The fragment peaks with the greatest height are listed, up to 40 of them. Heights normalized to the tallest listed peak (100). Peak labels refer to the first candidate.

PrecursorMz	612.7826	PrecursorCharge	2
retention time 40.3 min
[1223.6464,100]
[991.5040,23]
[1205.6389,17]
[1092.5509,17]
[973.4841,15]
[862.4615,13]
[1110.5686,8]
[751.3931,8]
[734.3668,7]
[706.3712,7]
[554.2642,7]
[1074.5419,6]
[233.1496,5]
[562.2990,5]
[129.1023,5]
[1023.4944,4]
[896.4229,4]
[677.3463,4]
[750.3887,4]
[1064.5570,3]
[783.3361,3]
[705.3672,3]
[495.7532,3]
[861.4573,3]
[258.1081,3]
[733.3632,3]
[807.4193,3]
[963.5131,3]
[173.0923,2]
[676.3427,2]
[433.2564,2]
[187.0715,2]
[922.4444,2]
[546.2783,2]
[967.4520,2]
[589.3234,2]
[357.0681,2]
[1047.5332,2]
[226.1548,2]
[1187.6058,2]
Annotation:
* 554.2642 = y4
* 783.3361 = y6
* 896.4229 = y7
* 967.4520 = y8
* 187.0715 = b2
* 258.1081 = b3
Best hit: GEAALNDPKM[Oxidation]Y (prob. 90%)
Explained intensity: 7%
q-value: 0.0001
Source protein: Cullin-1 (CUL1, Q13616)
Residues: 356-366
Further peaks fit a co-eluting peptide: RYLENGKETL (2+), giving y2 233.1496, b3 433.2564, b4 562.2990, b5 676.3427, b6 733.3632, b7 861.4573

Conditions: This one is from Homo sapiens. Recorded for this sample: material: primary tumor tissue (sigmoid colon); clinical group: colon adenocarcinoma; extract: HLA class I peptides (W6/32 immunoprecipitation). Enzyme: none (no digestion step). Measurements were performed with Orbitrap Ascend as the instrument.